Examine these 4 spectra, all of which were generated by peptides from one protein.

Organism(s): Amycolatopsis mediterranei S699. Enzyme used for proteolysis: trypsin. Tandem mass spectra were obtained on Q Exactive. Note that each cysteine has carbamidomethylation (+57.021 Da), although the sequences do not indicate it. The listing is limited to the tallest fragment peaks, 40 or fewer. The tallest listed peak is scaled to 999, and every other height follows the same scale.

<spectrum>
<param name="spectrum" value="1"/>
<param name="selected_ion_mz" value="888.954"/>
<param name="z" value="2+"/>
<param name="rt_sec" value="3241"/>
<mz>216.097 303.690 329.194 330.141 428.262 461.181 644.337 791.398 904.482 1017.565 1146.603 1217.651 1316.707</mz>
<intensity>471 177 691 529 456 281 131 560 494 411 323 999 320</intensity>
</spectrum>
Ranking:
* TNNMVAELIFTDVPGR [confident]
Fragment annotation:
216.10,b2
329.19,y3
330.14,b3
428.26,y4
461.18,b4
644.34,y6
791.40,y7
904.48,y8
1017.57,y9
1146.60,y10
1217.65,y11
1316.71,y12

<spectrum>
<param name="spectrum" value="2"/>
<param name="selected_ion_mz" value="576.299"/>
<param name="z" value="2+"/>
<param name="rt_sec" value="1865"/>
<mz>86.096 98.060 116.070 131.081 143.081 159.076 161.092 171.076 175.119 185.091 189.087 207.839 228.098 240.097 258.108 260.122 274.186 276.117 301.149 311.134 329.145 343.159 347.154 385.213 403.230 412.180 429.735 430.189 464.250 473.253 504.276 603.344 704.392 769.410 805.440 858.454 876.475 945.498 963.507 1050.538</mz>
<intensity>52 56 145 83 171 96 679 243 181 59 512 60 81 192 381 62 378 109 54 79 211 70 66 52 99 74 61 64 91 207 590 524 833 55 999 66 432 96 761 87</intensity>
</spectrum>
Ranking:
* TSSATTVTEVR [confident]
Fragment annotation:
131.08,int SA-CO
159.08,int SA
161.09,a2
171.08,b2-H2O
175.12,y1
189.09,b2
258.11,b3-H2O
260.12,int SAT
274.19,y2
276.12,b3
329.15,b4-H2O
347.15,b4
403.23,y3
429.74,y8-H2O^2
430.19,b5-H2O
473.25,y9-H2O^2
504.28,y4
603.34,y5
704.39,y6
805.44,y7
876.48,y8
945.50,y9-H2O
963.51,y9
1050.54,y10

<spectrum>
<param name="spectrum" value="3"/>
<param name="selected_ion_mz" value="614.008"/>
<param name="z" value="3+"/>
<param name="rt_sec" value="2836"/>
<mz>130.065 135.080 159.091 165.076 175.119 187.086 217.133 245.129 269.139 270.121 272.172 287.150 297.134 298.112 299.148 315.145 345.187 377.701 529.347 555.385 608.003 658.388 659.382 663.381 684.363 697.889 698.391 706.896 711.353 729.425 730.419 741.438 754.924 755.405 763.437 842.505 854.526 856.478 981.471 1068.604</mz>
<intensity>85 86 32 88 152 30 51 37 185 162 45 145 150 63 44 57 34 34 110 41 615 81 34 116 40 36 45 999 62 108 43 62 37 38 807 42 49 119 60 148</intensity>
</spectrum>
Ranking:
* QWISTRPEIAEQLLR [confident]
Fragment annotation:
159.09,immonium W
175.12,y1
287.15,a2
297.13,b2-H2O
315.15,b2
345.19,int STR
377.70,b6-H2O^2
529.35,y4
608.00,precursor-H2O^3
658.39,y5
663.38,y11^2
697.89,y12-H2O^2
698.39,y12-H2O^2+i
706.90,y12^2
729.43,y6
754.92,y13-NH3^2
763.44,y13^2
842.51,y7
856.48,y14^2
981.47,b8-NH3
1068.60,y9

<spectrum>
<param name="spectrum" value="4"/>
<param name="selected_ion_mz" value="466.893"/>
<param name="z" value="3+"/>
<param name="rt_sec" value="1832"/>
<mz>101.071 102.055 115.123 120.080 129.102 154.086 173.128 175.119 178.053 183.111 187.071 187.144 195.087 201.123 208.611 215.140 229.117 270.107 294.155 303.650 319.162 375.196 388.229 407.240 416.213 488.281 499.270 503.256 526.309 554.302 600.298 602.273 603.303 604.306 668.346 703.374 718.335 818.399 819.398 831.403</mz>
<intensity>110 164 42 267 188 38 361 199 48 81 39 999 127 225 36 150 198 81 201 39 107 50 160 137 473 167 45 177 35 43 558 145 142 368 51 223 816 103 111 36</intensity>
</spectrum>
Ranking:
* GHVIFNEGEPGDK [confident]
Fragment annotation:
102.06,immonium E
120.08,immonium F
129.10,y1-H2O
195.09,b2
208.61,y4^2
270.11,int PGD
294.16,b3
319.16,y3
407.24,b4
416.21,y4
526.31,a5
554.30,b5
602.27,y6
668.35,b6

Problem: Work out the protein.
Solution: CRP-like cAMP-activated global transcriptional regulator (RAM_45315, A0A9R0P7B9).

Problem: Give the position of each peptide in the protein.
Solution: GHVIFNEGEPGDK (34-46), TSSATTVTEVR (90-100), QWISTRPEIAEQLLR (111-125), TNNMVAELIFTDVPGR (134-149).

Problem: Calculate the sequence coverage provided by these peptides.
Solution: 25%, that is 55 of 224 residues.